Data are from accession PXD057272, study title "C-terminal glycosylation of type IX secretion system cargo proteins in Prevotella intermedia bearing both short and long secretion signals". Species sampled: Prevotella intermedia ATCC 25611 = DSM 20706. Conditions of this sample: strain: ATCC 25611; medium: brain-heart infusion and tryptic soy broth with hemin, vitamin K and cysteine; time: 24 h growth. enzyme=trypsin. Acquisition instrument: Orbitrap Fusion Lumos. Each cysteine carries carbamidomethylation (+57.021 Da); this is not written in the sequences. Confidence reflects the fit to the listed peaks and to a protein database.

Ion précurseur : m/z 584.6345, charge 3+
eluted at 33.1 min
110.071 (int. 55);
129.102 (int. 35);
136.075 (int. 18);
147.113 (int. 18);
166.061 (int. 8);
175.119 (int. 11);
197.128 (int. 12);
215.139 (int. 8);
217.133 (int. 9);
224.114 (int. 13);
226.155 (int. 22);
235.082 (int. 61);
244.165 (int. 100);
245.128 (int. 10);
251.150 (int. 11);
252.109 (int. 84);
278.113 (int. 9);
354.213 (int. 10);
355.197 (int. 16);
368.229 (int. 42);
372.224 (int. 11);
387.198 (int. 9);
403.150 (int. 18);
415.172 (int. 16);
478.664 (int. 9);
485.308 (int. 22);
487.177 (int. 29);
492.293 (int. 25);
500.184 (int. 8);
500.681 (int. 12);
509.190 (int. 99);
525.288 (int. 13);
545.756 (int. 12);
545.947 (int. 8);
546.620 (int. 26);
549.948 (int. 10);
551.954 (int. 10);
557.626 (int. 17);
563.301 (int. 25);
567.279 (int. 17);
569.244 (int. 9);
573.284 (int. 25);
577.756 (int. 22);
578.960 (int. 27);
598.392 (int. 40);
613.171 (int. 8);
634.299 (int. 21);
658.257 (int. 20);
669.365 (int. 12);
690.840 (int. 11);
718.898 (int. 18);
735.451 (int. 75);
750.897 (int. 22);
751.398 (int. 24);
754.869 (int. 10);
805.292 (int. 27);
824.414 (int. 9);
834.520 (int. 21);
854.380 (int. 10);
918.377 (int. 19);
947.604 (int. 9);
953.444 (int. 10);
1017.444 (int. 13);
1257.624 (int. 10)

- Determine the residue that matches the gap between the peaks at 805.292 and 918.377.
  The two peaks differ by 113.085; this matches leucine or isoleucine (L/I), residue mass 113.084.

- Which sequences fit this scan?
  * NHYNEM(ox)LVHLLQPK, 0.99

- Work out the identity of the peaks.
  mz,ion
147.11,y1
244.17,y2
372.22,y3
485.31,y4
598.39,y5
735.45,y6
368.23,y6²⁺
834.52,y7
947.60,y8
669.37,y11²⁺
750.90,y12²⁺
546.62,y13³⁺
252.11,b2
415.17,b3
658.26,b5
805.29,b6
403.15,b6²⁺
918.38,b7
1017.44,b8
577.76,b9²⁺
634.30,b10²⁺
690.84,b11²⁺
754.87,b12²⁺
129.10,y1-H2O
226.16,y2-H2O
354.21,y3-H2O
355.20,y3-NH3
718.90,y12-CH4SO²⁺
235.08,b2-NH3
854.38,b7-CH4SO
953.44,b8-CH4SO
569.24,b9-NH3²⁺
224.11,a2
563.30,precursor-CH4SO³⁺
578.96,precursor-NH3³⁺
251.15,int HL
278.11,int YN
492.29,int HLLQ
110.07,Imm-H
136.08,Imm-Y
751.40,y12²⁺ iso1